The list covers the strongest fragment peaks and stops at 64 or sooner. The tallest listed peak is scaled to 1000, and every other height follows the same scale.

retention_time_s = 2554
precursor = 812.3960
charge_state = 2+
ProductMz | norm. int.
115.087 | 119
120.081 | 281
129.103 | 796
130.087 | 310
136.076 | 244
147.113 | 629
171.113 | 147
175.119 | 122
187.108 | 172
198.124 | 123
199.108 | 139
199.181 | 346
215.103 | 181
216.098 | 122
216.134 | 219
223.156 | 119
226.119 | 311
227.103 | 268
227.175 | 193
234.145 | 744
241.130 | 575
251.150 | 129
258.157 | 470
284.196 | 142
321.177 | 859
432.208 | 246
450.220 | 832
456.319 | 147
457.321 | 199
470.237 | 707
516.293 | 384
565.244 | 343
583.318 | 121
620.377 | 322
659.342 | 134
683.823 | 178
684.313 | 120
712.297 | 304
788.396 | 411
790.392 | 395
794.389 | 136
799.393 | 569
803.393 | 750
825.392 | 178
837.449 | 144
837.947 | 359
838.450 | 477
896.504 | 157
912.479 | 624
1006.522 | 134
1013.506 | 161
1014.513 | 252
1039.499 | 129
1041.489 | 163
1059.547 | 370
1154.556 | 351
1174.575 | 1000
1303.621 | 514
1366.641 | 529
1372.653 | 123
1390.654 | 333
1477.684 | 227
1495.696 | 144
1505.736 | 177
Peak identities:
147.113  y1
234.145  y2
321.177  y3
450.220  y4
565.244  y5
825.392  y7
1154.556  y10
1366.641  y12
683.823  y12 2+
258.157  b2
470.237  b4
583.318  b5
799.393  b7
912.479  b8
1059.547  b9
1174.575  b10
1303.621  b11
1390.654  b12
1477.684  b13
129.103  y1-H2O
130.087  y1-NH3
216.134  y2-H2O
432.208  y4-H2O
241.130  b2-NH3
803.393  precursor-H2O 2+
120.081  imm. F
684.313  y12 2+ M+1
What it could be:
- TRPDLSEIFDESSK - 99%
Chemical formula: C69H110N18O27
Precursor mass error: -0.8 ppm
Matched intensity: 62%
Taxon: Photorhabdus laumondii
Observed mass: 1622.777 Da
Order not fixed by the main ion series: T1-R2, P3-D4, S6-E7

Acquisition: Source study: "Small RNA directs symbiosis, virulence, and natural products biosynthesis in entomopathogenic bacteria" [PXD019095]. The sample was obtained from Photorhabdus laumondii. The peptides come from proteins digested with trypsin. What were the spectra measured on? Q Exactive.